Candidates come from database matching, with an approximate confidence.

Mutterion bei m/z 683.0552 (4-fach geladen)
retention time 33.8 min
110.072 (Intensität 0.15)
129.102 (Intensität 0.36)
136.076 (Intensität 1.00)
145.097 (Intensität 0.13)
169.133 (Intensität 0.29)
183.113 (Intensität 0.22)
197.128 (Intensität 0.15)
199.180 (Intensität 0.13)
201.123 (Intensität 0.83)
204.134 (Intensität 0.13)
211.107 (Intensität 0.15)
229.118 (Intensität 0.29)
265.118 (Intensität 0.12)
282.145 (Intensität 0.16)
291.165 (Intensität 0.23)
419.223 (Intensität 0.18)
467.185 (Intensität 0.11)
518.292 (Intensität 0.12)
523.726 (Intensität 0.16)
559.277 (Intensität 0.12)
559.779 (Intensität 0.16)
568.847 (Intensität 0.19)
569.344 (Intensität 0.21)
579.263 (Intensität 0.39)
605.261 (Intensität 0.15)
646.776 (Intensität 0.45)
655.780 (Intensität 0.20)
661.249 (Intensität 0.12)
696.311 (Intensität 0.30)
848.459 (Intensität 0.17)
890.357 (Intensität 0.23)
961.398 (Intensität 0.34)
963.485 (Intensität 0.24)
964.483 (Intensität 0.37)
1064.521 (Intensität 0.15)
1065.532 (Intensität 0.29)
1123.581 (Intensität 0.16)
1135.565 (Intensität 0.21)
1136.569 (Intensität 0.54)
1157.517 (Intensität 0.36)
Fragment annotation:
| m/z | ion |
|---|---|
| 204.13 | y2+ |
| 661.25 | y5+ |
| 890.36 | y7+ |
| 961.40 | y8+ |
| 1157.52 | y10+ |
| 579.26 | y10++ |
| 197.13 | b2+ |
| 129.10 | y1-H2O+ |
| 696.31 | b13-H2O++ |
| 169.13 | a2+ |
| 110.07 | immonium H |
| 136.08 | immonium Y |
Top hit: VPGC[+57.0215]AHHADSLYTYPVATQC[+57.0215]HC[+57.0215]GK - 0.90
Chemical formula: C116H173N35O36S3
Monoisotopic mass: 2728.1945 Da
Error: -1.0 ppm
Intensity explained: 37%
Cleavages seen: 6 of 23
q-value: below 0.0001
From protein: Follitropin subunit beta (FSHB, P01225)
Residues the ladder does not order: V1-P2, G3-Y14, P15-V16, T18-Q19, C20-C22, G23-K24

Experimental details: Sample: Homo sapiens. Frozen tumor tissue digested with trypsin; label-free nanoLC-MS/MS on Ultimate 3000 RSLC with EASY-Spray C18 50 cm column coupled to Q Exactive Plus, data-dependent top-15 HCD acquisition. Digestion of the proteins employed trypsin. Instrument: Q Exactive Plus; fragmentation: HCD.